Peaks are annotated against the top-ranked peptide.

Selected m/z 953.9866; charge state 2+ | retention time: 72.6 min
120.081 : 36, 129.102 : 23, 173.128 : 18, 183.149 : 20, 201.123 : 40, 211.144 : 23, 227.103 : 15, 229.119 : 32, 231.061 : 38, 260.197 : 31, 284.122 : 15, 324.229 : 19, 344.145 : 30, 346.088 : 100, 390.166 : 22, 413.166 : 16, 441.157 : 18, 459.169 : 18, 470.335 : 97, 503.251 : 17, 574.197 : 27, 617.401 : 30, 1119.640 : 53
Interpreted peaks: immonium F 120.08, y1-H2O 129.10, PL-CO internal 183.15, DL-CO internal 201.12, PL internal 211.14, PE internal 227.10, DL internal 229.12, b2 231.06, y2 260.20, PLL internal 324.23, DDL internal 344.15, b3 346.09, PEY internal 390.17, b4-H2O 441.16, b4 459.17, y4 470.34, PEYL internal 503.25, b5 574.20, y5 617.40, y9 1119.64
Candidate: DDDLDLTPEYLFPLLK (0.99)
PTMs: none; Elemental formula: C89H135N17O29; Monoisotopic mass: 1905.9612 Da; Error: -1.3 ppm; Intensity explained: 93%; Backbone bonds with an ion: 8 of 15; From protein: Mitochondrial Rho GTPase 1 (Rhot1, Q8BG51); Organism: Mus musculus; Neutral mass: 1905.959 Da; Cleavage: one end was not made by the enzyme

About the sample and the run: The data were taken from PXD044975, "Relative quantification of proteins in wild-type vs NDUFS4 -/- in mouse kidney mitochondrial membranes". The sample analysed here came from Mus musculus. Sample conditions: material: kidney mitochondrial membranes; genotype: Ndufs4 knockout (-/-); health: Leigh syndrome model; time: age 4-5 weeks. Proteins were subjected to digestion with trypsin. Fragmentation was carried out by HCD, with Q Exactive HF as the instrument.